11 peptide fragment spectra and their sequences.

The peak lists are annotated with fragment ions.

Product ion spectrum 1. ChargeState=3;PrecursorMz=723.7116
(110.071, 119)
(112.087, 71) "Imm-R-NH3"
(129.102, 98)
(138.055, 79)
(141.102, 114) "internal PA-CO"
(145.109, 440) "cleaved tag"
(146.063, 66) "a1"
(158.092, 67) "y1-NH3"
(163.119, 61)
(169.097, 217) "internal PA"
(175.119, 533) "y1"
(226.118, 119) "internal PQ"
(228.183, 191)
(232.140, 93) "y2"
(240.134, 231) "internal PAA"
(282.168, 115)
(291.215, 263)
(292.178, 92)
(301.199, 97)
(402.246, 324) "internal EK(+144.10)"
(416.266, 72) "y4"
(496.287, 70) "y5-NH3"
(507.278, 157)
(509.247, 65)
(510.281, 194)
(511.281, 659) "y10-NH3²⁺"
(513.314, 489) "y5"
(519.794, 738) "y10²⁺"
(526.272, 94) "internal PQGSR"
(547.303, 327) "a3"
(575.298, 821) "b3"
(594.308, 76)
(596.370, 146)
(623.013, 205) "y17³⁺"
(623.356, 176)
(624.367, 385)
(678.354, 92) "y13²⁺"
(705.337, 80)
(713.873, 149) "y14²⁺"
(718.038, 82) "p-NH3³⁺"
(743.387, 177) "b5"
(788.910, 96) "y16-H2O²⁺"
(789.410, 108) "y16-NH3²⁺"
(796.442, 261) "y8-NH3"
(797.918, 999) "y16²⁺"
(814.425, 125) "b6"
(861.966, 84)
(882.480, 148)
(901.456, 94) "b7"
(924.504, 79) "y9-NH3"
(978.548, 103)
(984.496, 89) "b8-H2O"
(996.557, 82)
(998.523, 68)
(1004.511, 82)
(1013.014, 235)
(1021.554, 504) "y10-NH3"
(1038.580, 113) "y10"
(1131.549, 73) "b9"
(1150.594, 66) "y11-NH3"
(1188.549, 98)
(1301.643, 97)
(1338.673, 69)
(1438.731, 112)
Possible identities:
* (+42.01)-MEK(+144.10)PAASTEPQGSRPALGR, probability 0.99
Modified residues: acetylation on the N-terminus and an iTRAQ 4-plex tag on K3
Calculated mass: 2168.1130 Da
Bond coverage: 10 of 18
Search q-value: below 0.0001
Taxon: Mus musculus
Precursor neutral mass: 2168.113 Da

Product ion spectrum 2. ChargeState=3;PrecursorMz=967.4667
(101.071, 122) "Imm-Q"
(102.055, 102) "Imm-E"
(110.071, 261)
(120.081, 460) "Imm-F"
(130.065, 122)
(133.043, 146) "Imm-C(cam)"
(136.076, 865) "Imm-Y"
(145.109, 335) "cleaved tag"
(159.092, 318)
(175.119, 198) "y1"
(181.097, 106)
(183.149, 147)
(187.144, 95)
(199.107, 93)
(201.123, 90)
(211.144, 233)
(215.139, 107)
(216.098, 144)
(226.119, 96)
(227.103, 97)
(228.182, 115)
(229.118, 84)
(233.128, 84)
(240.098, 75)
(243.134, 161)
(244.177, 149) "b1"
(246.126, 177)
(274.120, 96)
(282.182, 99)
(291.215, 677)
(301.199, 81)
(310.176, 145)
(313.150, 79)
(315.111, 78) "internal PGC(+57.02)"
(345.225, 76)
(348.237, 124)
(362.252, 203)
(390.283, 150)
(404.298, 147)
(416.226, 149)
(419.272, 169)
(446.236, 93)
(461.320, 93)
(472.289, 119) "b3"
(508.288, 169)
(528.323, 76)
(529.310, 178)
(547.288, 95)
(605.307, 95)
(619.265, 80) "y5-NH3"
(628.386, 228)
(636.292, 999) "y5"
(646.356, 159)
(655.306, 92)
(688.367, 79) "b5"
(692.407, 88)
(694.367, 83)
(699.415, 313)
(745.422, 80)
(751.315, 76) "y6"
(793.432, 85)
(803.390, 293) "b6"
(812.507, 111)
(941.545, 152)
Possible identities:
* (+144.10)-VVESEDYSQQLEIVC(+57.02)LIDPGC(+57.02)FR, probability 0.90
Modified residues: an iTRAQ 4-plex tag on the N-terminus, carbamidomethylation on C15 and carbamidomethylation on C21
Calculated mass: 2899.3854 Da
Bond coverage: 7 of 22
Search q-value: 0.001
Taxon: Mus musculus
Precursor neutral mass: 2899.378 Da

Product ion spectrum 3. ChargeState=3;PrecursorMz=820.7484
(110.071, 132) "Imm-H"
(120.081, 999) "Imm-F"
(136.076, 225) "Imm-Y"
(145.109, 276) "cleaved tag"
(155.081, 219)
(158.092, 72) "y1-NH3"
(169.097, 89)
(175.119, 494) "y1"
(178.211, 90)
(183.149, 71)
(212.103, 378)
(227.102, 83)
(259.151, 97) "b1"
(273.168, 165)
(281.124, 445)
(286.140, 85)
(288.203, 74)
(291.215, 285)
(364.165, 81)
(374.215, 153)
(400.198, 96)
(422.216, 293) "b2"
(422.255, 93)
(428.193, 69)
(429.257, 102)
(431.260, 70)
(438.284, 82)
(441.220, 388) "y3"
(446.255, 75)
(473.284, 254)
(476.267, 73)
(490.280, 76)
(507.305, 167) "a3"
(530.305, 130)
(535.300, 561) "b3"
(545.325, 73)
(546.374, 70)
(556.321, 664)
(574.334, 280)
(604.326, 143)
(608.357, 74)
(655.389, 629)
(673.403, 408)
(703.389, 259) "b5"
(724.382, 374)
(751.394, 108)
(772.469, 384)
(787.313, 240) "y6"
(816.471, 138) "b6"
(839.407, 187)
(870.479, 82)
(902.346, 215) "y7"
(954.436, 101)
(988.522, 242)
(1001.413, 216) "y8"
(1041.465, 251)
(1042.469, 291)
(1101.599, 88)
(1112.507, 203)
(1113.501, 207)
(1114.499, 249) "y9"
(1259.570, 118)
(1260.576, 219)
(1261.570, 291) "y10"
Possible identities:
* (+144.10)-NYLPAINGIVFLVDC(+57.02)ADHER, probability 0.90
Modified residues: an iTRAQ 4-plex tag on the N-terminus and carbamidomethylation on C15
Calculated mass: 2459.2389 Da
Bond coverage: 12 of 19
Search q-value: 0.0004
Taxon: Mus musculus
Precursor neutral mass: 2459.223 Da

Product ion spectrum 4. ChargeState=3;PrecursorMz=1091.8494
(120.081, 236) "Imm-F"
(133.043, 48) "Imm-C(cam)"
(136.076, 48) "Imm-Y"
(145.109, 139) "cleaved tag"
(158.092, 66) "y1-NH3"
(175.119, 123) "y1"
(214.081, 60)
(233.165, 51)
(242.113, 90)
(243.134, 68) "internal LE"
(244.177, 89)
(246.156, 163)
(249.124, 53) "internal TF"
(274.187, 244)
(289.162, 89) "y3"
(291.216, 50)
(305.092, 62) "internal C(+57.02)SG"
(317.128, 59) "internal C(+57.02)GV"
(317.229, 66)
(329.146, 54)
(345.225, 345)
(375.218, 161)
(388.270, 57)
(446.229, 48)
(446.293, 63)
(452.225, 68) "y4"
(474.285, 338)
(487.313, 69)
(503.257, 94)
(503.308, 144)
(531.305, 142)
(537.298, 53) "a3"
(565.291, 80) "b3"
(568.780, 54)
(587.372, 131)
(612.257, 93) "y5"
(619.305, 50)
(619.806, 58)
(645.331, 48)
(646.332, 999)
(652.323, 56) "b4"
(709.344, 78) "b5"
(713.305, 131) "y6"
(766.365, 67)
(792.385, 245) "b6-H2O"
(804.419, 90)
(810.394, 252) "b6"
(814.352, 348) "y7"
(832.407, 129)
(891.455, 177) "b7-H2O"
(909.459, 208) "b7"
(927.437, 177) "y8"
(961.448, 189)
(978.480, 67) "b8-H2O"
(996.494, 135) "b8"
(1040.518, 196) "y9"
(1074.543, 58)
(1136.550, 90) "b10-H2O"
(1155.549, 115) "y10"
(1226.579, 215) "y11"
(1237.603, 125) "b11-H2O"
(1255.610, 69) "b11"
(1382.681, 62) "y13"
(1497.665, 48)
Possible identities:
* (+144.10)-LFC(+57.02)SGTVSSATFLESC(+57.02)GVADLITTC(+57.02)YGGR, probability 0.99
Modified residues: an iTRAQ 4-plex tag on the N-terminus, carbamidomethylation on C3, carbamidomethylation on C16 and carbamidomethylation on C25
Calculated mass: 3272.5274 Da
Bond coverage: 18 of 28
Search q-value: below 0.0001
Taxon: Mus musculus
Precursor neutral mass: 3272.526 Da

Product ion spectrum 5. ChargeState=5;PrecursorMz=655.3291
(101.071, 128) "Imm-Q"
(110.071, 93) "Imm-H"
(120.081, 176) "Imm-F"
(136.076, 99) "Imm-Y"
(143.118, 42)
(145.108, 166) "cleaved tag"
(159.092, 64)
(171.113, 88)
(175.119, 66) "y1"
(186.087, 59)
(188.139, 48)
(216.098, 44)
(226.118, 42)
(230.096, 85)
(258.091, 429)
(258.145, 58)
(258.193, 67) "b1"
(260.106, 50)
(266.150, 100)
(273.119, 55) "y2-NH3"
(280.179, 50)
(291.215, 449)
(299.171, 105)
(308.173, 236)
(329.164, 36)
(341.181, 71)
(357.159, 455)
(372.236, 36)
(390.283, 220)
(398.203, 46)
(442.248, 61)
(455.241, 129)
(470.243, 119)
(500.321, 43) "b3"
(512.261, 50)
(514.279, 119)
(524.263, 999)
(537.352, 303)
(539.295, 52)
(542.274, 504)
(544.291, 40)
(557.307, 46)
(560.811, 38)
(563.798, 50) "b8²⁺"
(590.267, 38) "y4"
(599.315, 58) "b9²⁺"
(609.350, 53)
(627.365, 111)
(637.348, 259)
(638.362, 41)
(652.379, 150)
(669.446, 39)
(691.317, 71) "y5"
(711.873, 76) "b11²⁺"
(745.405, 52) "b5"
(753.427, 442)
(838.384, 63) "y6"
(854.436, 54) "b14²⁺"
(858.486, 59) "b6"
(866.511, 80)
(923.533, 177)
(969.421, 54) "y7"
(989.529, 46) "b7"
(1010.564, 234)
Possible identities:
* (+144.10)-LLEMNLMHAPQVADAILGNQMFTHYDR, probability 0.90
Modified residues: an iTRAQ 4-plex tag on the N-terminus
Calculated mass: 3271.6062 Da
Bond coverage: 14 of 26
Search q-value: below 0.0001
Precursor neutral mass: 3271.609 Da

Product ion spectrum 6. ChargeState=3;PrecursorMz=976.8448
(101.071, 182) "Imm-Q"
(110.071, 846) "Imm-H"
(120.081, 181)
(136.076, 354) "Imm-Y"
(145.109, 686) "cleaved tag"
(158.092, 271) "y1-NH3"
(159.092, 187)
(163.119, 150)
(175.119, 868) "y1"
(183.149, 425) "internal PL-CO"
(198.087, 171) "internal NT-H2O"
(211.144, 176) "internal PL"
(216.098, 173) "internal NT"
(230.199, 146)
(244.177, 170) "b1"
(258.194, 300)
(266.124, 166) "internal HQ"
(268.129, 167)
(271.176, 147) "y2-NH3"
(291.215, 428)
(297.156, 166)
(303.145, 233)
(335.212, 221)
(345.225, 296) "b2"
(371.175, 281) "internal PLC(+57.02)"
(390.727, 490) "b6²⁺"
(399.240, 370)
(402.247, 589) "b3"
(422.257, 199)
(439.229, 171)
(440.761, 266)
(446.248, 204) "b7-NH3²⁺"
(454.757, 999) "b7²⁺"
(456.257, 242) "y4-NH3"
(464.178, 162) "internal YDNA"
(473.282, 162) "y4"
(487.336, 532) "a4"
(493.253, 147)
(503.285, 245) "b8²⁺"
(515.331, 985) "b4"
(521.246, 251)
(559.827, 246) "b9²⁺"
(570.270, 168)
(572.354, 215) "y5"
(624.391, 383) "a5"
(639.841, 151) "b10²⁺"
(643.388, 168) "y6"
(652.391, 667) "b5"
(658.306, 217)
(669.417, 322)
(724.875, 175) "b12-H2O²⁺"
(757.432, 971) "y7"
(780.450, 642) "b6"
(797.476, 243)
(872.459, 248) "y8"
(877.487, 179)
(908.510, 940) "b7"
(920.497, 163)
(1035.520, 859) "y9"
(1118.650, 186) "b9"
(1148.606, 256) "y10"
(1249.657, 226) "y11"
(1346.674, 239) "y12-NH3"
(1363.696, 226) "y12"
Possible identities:
* (+144.10)-VTGLHQQPLC(+57.02)TSVNTIYDNAVQGLR, probability 0.99
Modified residues: an iTRAQ 4-plex tag on the N-terminus and carbamidomethylation on C10
Calculated mass: 2927.5045 Da
Bond coverage: 20 of 24
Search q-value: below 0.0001
Taxon: Mus musculus
Precursor neutral mass: 2927.513 Da

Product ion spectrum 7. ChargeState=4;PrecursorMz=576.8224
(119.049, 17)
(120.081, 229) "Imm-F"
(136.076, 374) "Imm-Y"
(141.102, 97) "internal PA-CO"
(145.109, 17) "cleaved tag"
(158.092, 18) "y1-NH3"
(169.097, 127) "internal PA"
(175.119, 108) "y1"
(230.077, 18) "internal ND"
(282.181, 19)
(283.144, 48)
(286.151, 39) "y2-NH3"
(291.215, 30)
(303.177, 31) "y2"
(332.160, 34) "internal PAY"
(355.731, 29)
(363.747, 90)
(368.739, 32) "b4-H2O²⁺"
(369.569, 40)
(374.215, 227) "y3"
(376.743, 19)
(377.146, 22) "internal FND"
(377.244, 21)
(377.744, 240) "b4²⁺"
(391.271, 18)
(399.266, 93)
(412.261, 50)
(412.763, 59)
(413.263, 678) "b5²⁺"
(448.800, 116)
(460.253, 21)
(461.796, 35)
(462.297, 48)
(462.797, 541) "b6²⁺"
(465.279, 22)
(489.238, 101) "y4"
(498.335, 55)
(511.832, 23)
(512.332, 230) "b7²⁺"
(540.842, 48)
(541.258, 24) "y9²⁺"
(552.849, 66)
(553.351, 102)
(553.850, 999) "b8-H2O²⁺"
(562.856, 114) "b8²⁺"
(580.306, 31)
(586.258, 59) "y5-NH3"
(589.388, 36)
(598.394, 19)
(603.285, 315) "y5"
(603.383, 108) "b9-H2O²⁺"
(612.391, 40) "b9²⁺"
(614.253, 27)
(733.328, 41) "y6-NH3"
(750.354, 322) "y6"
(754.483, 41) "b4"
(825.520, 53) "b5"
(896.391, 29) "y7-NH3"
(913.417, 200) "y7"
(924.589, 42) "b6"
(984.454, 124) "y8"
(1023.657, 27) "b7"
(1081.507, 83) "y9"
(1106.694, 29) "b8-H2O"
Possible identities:
* (+144.10)-K(+144.10)VTHAVVTVPAYFNDAQR, probability 0.99
Modified residues: an iTRAQ 4-plex tag on the N-terminus and an iTRAQ 4-plex tag on K1
Calculated mass: 2303.2630 Da
Bond coverage: 14 of 17
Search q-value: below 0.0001
Taxon: Mus musculus
Precursor neutral mass: 2303.260 Da

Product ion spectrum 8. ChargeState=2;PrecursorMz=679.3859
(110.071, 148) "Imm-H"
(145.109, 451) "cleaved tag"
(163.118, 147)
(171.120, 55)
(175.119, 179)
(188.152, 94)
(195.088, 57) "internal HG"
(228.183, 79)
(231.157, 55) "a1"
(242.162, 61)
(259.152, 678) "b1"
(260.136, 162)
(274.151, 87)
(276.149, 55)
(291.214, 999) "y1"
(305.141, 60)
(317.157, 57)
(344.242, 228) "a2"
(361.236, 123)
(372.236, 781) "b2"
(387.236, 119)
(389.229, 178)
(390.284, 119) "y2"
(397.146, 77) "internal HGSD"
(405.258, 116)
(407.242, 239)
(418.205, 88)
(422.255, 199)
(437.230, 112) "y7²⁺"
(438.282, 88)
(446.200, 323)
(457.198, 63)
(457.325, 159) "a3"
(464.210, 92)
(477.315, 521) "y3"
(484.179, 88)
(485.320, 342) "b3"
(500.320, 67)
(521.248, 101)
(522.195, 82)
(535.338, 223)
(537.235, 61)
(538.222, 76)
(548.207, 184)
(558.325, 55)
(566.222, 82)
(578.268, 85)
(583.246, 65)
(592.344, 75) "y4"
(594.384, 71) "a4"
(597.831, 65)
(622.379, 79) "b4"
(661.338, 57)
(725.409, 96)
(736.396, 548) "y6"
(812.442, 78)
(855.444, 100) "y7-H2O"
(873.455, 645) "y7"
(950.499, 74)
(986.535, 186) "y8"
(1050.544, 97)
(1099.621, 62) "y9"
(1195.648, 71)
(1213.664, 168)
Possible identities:
* (+144.10)-NIIHGSDSVK(+144.10), probability 0.99
Modified residues: an iTRAQ 4-plex tag on the N-terminus and an iTRAQ 4-plex tag on K10
Calculated mass: 1356.7605 Da
Bond coverage: 8 of 9
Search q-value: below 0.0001
Taxon: Mus musculus
Precursor neutral mass: 1356.757 Da

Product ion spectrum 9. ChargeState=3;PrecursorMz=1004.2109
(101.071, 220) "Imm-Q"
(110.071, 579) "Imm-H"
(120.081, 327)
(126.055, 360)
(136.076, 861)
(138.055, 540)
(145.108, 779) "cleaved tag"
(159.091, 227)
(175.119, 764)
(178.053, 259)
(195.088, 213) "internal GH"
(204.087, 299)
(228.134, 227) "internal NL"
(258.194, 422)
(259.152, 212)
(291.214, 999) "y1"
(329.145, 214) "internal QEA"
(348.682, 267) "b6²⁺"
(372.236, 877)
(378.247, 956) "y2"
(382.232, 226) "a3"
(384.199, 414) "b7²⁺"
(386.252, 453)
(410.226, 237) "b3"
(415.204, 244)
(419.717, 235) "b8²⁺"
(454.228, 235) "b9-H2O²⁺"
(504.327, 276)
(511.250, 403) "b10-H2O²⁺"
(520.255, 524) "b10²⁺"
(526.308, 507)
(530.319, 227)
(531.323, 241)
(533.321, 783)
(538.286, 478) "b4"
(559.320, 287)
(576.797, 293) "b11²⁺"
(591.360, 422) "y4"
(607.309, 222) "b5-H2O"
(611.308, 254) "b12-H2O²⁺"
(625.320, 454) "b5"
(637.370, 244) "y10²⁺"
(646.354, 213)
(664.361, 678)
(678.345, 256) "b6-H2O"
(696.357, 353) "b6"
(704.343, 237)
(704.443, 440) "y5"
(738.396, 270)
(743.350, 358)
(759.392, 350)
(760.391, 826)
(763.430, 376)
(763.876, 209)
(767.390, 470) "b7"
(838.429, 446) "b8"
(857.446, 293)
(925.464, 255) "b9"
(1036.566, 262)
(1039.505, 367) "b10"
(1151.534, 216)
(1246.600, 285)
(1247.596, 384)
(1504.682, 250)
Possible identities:
* (+144.10)-AGHQSAAASNLSGLSLQEAQQILNVSK(+144.10), probability 0.99
Modified residues: an iTRAQ 4-plex tag on the N-terminus and an iTRAQ 4-plex tag on K27
Calculated mass: 3009.6087 Da
Bond coverage: 14 of 26
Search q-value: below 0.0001
Precursor neutral mass: 3009.611 Da

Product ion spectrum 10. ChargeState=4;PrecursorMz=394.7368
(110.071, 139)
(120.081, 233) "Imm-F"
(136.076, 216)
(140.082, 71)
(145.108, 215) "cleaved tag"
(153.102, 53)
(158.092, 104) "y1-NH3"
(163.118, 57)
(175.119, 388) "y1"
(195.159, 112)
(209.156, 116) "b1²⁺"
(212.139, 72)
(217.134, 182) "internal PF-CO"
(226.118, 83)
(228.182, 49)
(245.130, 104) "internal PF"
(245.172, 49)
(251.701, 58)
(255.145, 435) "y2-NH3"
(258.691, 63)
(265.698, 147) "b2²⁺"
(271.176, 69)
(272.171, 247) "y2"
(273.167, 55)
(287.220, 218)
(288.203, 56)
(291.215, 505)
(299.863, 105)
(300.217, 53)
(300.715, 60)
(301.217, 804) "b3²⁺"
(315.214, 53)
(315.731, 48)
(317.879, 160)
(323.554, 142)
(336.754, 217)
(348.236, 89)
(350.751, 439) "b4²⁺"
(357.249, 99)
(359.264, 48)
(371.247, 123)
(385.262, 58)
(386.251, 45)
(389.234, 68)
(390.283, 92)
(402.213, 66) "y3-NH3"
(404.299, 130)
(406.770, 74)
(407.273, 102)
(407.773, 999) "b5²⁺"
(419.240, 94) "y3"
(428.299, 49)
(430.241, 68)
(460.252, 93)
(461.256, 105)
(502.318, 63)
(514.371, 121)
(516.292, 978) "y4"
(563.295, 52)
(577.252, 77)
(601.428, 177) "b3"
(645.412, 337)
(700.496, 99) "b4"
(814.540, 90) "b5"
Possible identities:
* (+144.10)-K(+144.10)LAVNM(+15.99)VPFPR, probability 0.99
Modified residues: an iTRAQ 4-plex tag on the N-terminus, an iTRAQ 4-plex tag on K1 and oxidation on M6
Calculated mass: 1574.9210 Da
Bond coverage: 9 of 10
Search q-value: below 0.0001
Precursor neutral mass: 1574.918 Da

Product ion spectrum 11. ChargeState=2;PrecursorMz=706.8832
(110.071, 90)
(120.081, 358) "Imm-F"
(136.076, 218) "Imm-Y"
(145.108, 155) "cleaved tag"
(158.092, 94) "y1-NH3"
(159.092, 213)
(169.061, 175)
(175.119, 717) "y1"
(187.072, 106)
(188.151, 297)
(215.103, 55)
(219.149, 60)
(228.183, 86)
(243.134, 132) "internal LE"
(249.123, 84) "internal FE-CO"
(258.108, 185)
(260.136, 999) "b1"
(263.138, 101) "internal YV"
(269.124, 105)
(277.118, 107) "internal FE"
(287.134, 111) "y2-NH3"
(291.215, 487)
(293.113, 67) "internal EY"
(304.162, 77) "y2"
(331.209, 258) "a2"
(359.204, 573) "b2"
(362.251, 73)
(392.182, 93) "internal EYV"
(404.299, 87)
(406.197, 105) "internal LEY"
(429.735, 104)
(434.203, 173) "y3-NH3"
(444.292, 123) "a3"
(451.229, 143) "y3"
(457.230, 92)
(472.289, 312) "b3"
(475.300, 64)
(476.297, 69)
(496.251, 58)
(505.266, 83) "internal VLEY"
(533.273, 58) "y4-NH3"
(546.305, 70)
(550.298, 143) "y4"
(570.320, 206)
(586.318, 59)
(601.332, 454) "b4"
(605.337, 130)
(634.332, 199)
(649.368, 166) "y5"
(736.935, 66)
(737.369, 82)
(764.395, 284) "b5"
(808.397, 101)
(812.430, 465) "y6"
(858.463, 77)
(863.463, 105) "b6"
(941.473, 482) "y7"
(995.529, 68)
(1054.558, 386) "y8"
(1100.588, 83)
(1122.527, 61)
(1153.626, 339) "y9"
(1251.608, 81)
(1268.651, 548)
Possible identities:
* (+144.10)-DVLEYVVFER, probability 0.99
Modified residues: an iTRAQ 4-plex tag on the N-terminus
Calculated mass: 1411.7469 Da
Bond coverage: 9 of 9
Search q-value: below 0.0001
Taxon: Mus musculus
Precursor neutral mass: 1411.752 Da

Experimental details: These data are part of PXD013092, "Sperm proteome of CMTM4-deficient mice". The biological material was derived from Mus musculus. Conditions of this sample: material: sperm; itraq mix: Cmtm4 knockout and wild type. Enzymatic digestion was performed using trypsin. MS instrument: Q Exactive.